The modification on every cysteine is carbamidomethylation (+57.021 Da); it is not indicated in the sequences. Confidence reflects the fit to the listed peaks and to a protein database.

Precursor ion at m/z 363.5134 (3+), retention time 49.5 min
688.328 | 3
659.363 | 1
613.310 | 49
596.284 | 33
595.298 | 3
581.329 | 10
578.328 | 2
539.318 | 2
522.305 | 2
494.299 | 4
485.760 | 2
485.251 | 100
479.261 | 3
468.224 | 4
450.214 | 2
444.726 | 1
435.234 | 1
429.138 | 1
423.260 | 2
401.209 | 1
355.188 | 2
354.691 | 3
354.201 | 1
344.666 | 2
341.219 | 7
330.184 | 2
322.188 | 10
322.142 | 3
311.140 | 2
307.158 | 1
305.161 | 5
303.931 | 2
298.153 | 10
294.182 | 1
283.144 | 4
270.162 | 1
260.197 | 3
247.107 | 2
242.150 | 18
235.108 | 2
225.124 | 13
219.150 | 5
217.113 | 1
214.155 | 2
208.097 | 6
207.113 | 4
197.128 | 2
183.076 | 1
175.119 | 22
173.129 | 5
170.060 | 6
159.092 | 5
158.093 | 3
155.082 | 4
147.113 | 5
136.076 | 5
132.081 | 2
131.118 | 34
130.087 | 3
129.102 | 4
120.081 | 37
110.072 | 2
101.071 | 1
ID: EASICHMLK (probable)
PTMs: only the fixed ones | Elemental formula: C45H77N13O14S2 | Mass error: +2.7 ppm | Cleavages seen: 4 of 8 | Protein match: Peripheral plasma membrane protein CASK (Cask, O70589) | Residues: 62-70 | Order taken from the database: E1-A2, S3-I4, C5-M7
Annotation:
* 147.11 = y(1) +K
* 260.20 = y(2) +L
* 688.33 = y(5) +CHM
* 344.67 = y(5)++
* 444.73 = y(7)++ +SI
* 129.10 = y(1)-H2O
* 130.09 = y(1)-NH3
* 183.08 = b(2)-H2O
* 110.07 = imm. H

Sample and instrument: The origin of the sample is Mus musculus. Experimental condition: genotype: wild type; health: healthy. The protein sample was treated with trypsin for digestion. The measurements used Q Exactive HF-X as the mass spectrometer and HCD for fragmentation.